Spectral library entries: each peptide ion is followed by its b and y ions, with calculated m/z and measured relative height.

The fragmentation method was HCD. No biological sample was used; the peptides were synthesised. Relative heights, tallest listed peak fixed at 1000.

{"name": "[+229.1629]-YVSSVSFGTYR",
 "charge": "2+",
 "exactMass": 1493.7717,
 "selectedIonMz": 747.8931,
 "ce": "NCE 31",
 "mzs": [175.119,393.234,492.302,579.334,666.366,730.352,765.434,829.420,852.466,916.452,999.535,1003.484,1056.556,1102.553,1157.604,1320.667],
 "intensities": [780,890,400,290,480,360,500,110,520,350,150,880,280,1000,450,280],
 "annotation": ["y1","b1","b2","b3","b4","y6","b5","y7","b6","y8","b7","y9","b8","y10","b9","b10"]}

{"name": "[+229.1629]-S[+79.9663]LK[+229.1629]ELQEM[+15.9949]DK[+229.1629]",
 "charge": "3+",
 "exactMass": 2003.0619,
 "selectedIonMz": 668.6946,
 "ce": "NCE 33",
 "mzs": [319.673,376.276,397.169,434.259,491.303,498.780,555.322,619.352,638.338,683.873,747.916,757.391,767.381,804.458,814.904,895.439,1008.523,1137.566],
 "intensities": [30,1000,320,370,300,600,580,780,260,300,120,30,200,130,90,100,60,30],
 "annotation": ["y3++","y1","b1","b3++","y2","b4++","b5++","b6++","y3","b7++","y8++","b8++","y4","y9++","b9++","y5","y6","y7"]}

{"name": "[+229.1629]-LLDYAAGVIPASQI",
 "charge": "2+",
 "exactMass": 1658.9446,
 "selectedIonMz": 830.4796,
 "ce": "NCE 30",
 "mzs": [260.160,343.254,347.193,418.230,456.338,515.282,571.365,628.366,734.429,805.466,876.503,933.524,1032.593,1145.677,1313.767],
 "intensities": [80,40,150,20,40,1000,130,120,90,160,170,400,790,850,20],
 "annotation": ["y2","b1","y3","y4","b2","y5","b3","y6","b4","b5","b6","b7","b8","b9","b11"]}

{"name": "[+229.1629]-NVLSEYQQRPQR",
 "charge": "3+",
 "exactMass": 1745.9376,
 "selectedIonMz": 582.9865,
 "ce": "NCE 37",
 "mzs": [175.119,344.213,400.230,443.282,488.260,556.366,643.398,652.839,674.365,702.373,772.440,786.920,935.504,1063.562],
 "intensities": [1000,333,667,750,500,500,333,167,167,167,667,250,167,83],
 "annotation": ["y1","b1","y3","b2","y7++","b3","b4","y10++","b9++","y11++","b5","b11++","b6","b7"]}

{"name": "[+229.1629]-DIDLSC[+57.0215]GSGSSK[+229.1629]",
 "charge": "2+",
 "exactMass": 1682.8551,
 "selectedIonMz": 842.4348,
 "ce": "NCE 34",
 "mzs": [345.197,376.276,458.281,463.308,550.340,573.308,607.361,686.392,694.393,751.415,773.424,911.445,933.455,990.476,998.477,1077.508,1111.562,1134.530,1226.588,1339.672],
 "intensities": [550,240,210,140,100,1000,180,310,130,230,140,200,60,90,390,70,480,80,150,170],
 "annotation": ["b1","y1","b2","y2","y3","b3","y4","b4","y5","y6","b5","y7","b6","b7","y8","b8","y9","b9","y10","y11"]}

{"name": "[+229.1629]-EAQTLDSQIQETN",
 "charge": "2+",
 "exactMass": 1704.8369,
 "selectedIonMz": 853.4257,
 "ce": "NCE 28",
 "mzs": [133.061,234.108,363.151,491.210,558.308,659.356,772.440,887.467,974.499,1102.558,1215.642,1343.700,1472.743],
 "intensities": [170,400,140,160,150,200,560,480,240,790,1000,290,200],
 "annotation": ["y1","y2","y3","y4","b3","b4","b5","b6","b7","b8","b9","b10","b11"]}

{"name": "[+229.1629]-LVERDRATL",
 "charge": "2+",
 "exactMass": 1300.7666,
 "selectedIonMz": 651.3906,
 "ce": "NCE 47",
 "mzs": [132.102,233.150,343.254,421.750,442.323,460.288,499.801,535.319,571.365,575.315,585.843,727.466,842.493],
 "intensities": [120,230,1000,150,710,720,210,100,570,170,200,90,270],
 "annotation": ["y1","y2","b1","b5++","b2","y4","b6++","b7++","b3","y5","b8++","b4","b5"]}

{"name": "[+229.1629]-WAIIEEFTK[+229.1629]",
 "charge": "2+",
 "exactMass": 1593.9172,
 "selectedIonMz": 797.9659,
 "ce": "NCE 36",
 "mzs": [376.276,416.250,477.323,487.287,600.371,624.392,713.455,753.434,842.497,882.477,971.540,995.561,1108.645,1118.608,1179.682],
 "intensities": [540,820,330,1000,820,330,450,340,390,690,370,690,430,280,530],
 "annotation": ["y1","b1","y2","b2","b3","y3","b4","y4","b5","y5","b6","y6","y7","b7","y8"]}

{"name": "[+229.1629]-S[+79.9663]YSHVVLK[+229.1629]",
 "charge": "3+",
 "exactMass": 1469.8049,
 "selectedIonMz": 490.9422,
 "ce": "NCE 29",
 "mzs": [294.718,376.276,392.665,397.169,412.781,442.199,489.360,491.733,537.829,548.276,588.428,647.264,687.497,784.323],
 "intensities": [10,570,780,20,30,400,1000,190,10,30,690,20,140,80],
 "annotation": ["y3++","y1","b4++","b1","y5++","b5++","y2","b6++","y7++","b7++","y3","b3","y4","b4"]}

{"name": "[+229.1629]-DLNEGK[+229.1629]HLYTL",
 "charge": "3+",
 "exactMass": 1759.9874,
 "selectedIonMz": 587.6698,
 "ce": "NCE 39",
 "mzs": [132.102,233.150,345.197,396.213,458.281,558.327,572.324,626.856,683.398,701.367,758.388],
 "intensities": [20,50,120,10,70,1000,100,280,20,40,20],
 "annotation": ["y1","y2","b1","y3","b2","b6++","b3","b7++","b8++","b4","b5"]}

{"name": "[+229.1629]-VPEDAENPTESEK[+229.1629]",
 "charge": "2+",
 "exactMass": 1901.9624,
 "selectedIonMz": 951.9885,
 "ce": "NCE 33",
 "mzs": [329.239,376.276,426.291,460.250,505.318,555.334,592.350,670.361,721.393,741.398,787.873,822.441,870.441,919.493,984.484,1033.536,1162.579,1233.616,1311.627,1348.643,1527.701,1574.738],
 "intensities": [1000,170,10,10,50,50,160,220,40,30,140,20,60,270,90,80,30,100,20,20,10,180],
 "annotation": ["b1","y1","b2","y6++","y2","b3","y3","b4","y4","b5","y12++","y5","b6","y6","b7","y7","y8","y9","b10","y10","b12","y12"]}

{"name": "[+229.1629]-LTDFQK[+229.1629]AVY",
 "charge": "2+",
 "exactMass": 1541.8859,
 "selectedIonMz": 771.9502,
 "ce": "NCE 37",
 "mzs": [343.254,444.302,559.329,596.361,631.879,681.413,706.397,709.445,834.456,837.503,984.572,1099.599,1200.646],
 "intensities": [380,140,1000,680,940,580,220,240,340,120,440,120,280],
 "annotation": ["b1","b2","b3","b6++","b7++","b8++","b4","y4","b5","y5","y6","y7","y8"]}